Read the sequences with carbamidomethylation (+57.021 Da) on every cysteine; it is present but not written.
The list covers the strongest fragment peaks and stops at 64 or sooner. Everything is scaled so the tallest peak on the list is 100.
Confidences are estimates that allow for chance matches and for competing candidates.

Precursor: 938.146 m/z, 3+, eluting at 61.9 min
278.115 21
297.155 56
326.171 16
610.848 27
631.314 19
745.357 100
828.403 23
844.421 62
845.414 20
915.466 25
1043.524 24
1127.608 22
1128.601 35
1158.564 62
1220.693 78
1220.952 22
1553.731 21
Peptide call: YNPDIEITVITPAQVDQAVNGGAGVDR
Reliability: 0.90
Alternative assignments: none
PTMs: none | Elemental formula: C121H194N34O43 | Calculated mass: 2811.4039 Da | Explained intensity: 64% | Protein's organism: Caulobacter vibrioides | Residues whose order the peaks leave open: Y1-N2, P3-I7, T8-V15, G21-R27
Fragment ions: b2 278.115, int PAQ 297.155, int PDI 326.171, y7 631.314, y8 745.357, y9 844.421, b7 845.414, y10 915.466, y11 1043.524, y12 1158.564

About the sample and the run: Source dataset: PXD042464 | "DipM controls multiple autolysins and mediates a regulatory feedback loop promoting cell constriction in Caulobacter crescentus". The biological material was derived from Caulobacter vibrioides. enzyme=trypsin. Recorded with HCD fragmentation (instrument: Q Exactive Plus).